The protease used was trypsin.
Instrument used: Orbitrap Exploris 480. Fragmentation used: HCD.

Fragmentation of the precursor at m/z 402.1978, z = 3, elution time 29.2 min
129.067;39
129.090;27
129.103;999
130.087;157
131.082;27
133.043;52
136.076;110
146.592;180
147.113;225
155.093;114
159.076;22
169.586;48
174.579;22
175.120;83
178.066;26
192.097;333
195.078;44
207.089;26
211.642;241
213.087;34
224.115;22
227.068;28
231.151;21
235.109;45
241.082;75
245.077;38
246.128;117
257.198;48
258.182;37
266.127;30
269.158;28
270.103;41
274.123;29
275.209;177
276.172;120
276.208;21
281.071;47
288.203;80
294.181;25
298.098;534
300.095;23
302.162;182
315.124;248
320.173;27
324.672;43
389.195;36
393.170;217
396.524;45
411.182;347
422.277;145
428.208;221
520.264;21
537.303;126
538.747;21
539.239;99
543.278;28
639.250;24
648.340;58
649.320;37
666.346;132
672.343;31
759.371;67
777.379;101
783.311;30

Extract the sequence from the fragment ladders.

The precursor appears at m/z 402.1978 with charge 3+; its neutral mass is 1203.572 Da.

With water plus a proton (19.018) as the starting point, the y ladder from the C-terminus reads:
y1 147.113: +128.095 = K
y2 275.209: +128.096 = K
y3 422.277: +147.068 = F
y4 537.303: +115.026 = D
y5 666.346: +129.043 = E
Step from the last y ion to MH+: 538.23 = a stretch of undetermined residues

b series from the N-terminal end, starting value H+ (1.007):
b2 298.098: +297.091 = a gap (could be C(+57.02) + H, in either order)
b3 411.182: +113.084 = L/I
b4 539.239: +128.057 = Q
b6 783.311: +244.072 = a gap (could be D + E, or M(+15.99) + P, in either order)
Last b -> MH+ - H2O (whole peptide): 403.26 = a stretch of undetermined residues

That gives {297.091}LQEDFKK; these steps do not settle the rest. L is written for L/I.

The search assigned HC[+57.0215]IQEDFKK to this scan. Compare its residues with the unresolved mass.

The gap of 297.091 is HC[+57.0215], calculated 297.090.
Peptide mass: 1203.571 Da (calculated).

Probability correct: 99%
Ion assignments: {"y1-H2O": 129.103, "b2": 298.098, "b3": 411.182, "y3²⁺": 211.642, "y1": 147.113, "b3-H2O": 393.170, "y2": 275.209, "y1-NH3": 130.087, "y3": 422.277, "y5": 666.346, "y4": 537.303, "int(FK)": 276.172, "int(C[+57.0215]I-CO)": 246.128, "y6-NH3": 777.379, "b4": 539.239, "y5-H2O": 648.340, "imm(C(cam))": 133.043, "y2-H2O": 257.198, "parent-NH3³⁺": 396.524, "y5-H2O²⁺": 324.672, "a2": 270.103, "int(ED)": 245.077, "y5-NH3": 649.320, "y2-NH3": 258.182, "y6-NH3²⁺": 389.195, "b6": 783.311, "int(C[+57.0215]I)": 274.123, "int(ED-H2O)": 227.068, "y4²⁺": 269.158}